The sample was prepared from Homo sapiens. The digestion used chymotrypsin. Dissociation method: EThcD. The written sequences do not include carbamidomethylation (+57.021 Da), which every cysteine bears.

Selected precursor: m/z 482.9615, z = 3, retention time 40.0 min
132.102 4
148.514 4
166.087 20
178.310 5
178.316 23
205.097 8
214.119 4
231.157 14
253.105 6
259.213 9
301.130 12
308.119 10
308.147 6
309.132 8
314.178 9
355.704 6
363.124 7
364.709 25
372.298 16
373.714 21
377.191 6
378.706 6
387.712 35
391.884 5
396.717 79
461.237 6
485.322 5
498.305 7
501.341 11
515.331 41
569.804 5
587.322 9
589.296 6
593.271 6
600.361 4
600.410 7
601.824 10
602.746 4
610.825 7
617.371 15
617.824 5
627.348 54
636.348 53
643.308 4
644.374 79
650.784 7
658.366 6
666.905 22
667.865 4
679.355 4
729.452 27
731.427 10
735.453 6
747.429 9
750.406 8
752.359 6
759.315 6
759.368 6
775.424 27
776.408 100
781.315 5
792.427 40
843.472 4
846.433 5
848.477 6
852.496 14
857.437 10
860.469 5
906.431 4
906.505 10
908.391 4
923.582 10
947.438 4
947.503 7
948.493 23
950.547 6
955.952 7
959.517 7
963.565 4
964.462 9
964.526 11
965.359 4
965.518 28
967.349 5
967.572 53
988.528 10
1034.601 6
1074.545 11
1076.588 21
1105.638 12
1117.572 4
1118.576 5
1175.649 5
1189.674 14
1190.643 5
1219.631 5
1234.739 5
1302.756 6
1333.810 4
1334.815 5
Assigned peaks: 132.102 (y1), 501.341 (y5), 735.453 (y7), 963.565 (y9), 485.322 (z5), 848.477 (z8), 1076.588 (z10), 1189.674 (z11), 1302.756 (z12), 259.213 (c2), 372.298 (c3), 600.410 (c5), 729.452 (c6), 1034.601 (c9), 1105.638 (c10), 617.371 (c11 2+), 666.905 (c12 2+)
Match: KLLEVEHPAAKVL (confidence 0.90)
Mods: none
Molecular formula: C67H115N17O18
Calculated mass: 1445.8606 Da
Precursor error: +1.4 ppm
Matched intensity: 14%
Protein: T-complex protein 1 subunit alpha (TCP1, P17987)
Protein positions: 63-75
Neutral mass: 1445.863 Da